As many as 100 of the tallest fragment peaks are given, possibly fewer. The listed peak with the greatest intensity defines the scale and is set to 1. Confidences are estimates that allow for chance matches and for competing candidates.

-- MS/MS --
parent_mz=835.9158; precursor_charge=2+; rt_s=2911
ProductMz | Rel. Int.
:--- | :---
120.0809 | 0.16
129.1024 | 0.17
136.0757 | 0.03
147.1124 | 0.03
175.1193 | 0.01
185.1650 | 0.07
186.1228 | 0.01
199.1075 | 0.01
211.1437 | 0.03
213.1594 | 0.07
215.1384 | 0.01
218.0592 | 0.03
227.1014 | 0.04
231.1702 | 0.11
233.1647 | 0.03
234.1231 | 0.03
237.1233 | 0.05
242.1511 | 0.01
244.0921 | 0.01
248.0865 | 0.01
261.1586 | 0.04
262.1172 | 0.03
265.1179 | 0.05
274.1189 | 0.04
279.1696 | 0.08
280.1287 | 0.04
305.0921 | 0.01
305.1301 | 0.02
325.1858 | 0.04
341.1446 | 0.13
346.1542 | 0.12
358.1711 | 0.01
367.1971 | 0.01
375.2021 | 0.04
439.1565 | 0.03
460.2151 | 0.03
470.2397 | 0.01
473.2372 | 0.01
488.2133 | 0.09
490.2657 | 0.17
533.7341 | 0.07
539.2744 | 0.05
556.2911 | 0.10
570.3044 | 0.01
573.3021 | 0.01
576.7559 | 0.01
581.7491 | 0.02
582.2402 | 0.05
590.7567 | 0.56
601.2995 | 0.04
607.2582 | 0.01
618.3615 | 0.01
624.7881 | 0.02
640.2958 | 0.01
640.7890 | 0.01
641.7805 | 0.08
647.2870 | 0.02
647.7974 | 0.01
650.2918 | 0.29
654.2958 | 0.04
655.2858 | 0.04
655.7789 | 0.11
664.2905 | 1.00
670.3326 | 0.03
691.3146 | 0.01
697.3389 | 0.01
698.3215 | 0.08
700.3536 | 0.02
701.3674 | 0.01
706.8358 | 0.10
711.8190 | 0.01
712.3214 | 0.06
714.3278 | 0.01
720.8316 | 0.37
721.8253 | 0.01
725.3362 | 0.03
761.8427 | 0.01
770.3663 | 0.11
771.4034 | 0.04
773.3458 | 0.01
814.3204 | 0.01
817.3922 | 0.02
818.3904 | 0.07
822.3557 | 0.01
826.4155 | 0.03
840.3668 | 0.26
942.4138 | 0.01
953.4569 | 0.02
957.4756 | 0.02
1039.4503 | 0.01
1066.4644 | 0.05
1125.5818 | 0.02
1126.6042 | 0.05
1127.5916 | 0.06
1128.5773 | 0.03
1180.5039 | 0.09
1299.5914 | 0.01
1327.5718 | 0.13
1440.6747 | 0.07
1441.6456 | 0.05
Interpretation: KC(+57.02)IHDADPENFIVL - 99%
Modified residues: carbamidomethylation on C2; Formula: C74H115N19O23S; Calculated monoisotopic mass: 1669.8134 Da; Precursor error: +2.2 ppm; Intensity explained: 60%; Backbone bonds with an ion: 9 of 13; From protein: Uncharacterized protein (PSYICH_LOCUS7881, A0A9P0G9J8); Location: 128-141; Taxon: Psylliodes chrysocephalus
Peak annotations:
- 231.17: y2
- 539.27: b4
- 654.30: b5
- 725.34: b6
- 840.37: b7
- 1066.46: b9
- 533.73: b9++
- 1180.50: b10
- 590.76: b10++
- 1327.57: b11
- 664.29: b11++
- 720.83: b12++
- 770.37: b13++
- 213.16: y2-H2O
- 822.36: b7-H2O
- 581.75: b10-H2O++
- 582.24: b10-NH3++
- 655.29: b11-H2O++
- 655.78: b11-NH3++
- 712.32: b12-NH3++
- 199.11: int PE-CO
- 227.10: int PE
- 233.16: int FI-CO
- 234.12: int NF-CO
- 244.09: int EN
- 261.16: int FI
- 262.12: int NF
- 341.14: int PEN
- 375.20: int NFI
- 439.16: int HDAD
- 488.21: int PENF
- 601.30: int PENFI
- 120.08: Imm-F

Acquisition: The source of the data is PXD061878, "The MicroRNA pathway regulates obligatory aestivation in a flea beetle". Sample from Psylliodes chrysocephalus. Experimental condition: material: whole body, adult females (pool of 4). Protease used: trypsin. The peptide ions were fragmented by HCD; the mass spectrometer was Q Exactive.